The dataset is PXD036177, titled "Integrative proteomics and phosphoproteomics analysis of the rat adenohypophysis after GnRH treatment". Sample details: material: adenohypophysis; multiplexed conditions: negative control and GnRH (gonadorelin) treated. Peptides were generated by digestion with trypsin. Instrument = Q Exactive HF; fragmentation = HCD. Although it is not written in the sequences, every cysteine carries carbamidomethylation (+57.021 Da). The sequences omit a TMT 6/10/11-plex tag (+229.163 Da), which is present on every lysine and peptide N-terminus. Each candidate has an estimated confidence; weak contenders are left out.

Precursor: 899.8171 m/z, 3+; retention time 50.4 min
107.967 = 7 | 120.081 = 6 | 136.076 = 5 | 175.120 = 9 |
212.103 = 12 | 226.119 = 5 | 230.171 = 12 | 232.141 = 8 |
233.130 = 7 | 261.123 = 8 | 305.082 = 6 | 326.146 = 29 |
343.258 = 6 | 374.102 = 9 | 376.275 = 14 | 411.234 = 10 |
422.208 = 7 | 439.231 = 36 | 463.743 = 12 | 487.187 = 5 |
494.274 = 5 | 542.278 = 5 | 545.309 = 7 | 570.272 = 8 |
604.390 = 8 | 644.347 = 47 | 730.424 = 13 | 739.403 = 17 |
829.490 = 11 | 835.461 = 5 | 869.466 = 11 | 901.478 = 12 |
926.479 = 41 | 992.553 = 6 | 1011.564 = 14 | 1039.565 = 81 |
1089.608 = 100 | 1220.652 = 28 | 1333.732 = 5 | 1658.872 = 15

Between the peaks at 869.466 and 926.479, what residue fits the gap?
The gap amounts to 57.013; the matching residue is glycine (G) at residue mass 57.021.

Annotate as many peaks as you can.
y1 +R: 175.120
y2 +G: 232.141
y7: 730.424
y8 +V: 829.490
y9 +Y: 992.553
y10 +P: 1089.608
y10^2+: 545.309
y11 +M: 1220.652
y12 +L: 1333.732
y15 +PNN: 1658.872
b1 +I: 343.258
b4 +GED: 644.347
b6 +PQ: 869.466
b7 +G: 926.479
b8 +I: 1039.565
a8: 1011.564
int PN: 212.103
int PQ: 226.119
int PY-28: 233.130
int PY: 261.123
int PNN: 326.146
int IPNN: 439.231
int PNNLM: 570.272
Y immonium: 136.076
whole tag: 230.171

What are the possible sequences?
IGEDPQGIPNNLMPYVSQVAIGR, near certain

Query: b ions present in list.
b1, b4, b6, b7 and b8.